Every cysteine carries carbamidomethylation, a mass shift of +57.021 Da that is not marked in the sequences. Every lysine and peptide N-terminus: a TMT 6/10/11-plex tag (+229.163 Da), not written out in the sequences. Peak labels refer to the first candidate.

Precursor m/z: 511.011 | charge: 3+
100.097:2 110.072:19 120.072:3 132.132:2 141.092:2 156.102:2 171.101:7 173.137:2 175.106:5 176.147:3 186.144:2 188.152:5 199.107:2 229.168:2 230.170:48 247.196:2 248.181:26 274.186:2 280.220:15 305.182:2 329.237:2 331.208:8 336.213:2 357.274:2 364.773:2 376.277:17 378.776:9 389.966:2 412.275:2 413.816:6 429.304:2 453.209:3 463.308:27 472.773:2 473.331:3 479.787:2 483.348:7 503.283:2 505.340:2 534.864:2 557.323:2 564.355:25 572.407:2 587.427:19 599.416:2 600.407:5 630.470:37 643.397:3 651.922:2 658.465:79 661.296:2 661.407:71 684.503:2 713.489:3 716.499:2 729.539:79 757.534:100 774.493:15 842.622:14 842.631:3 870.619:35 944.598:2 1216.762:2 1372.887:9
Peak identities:
mz,ion
199.11,int. PT
230.17,intact tag
331.21,y4++
376.28,y1
463.31,y2
505.34,prec-NH3+++
534.86,b6++
564.36,y3
587.43,b1
630.47,a2
643.40,y4-H2O
658.47,b2
661.41,y4
729.54,a3
757.53,b3
774.49,y5
842.62,a4
870.62,b4
944.60,y7
Best match: KAVLPTSK 99%
Calculated monoisotopic mass: 1530.0113 Da; Intensity explained: 76%; Cleavages seen: 7 of 7; Order not shown by the fragments: none

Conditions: Sample source (organism): Homo sapiens. Protein digestion was performed with trypsin. Data were collected on Q Exactive.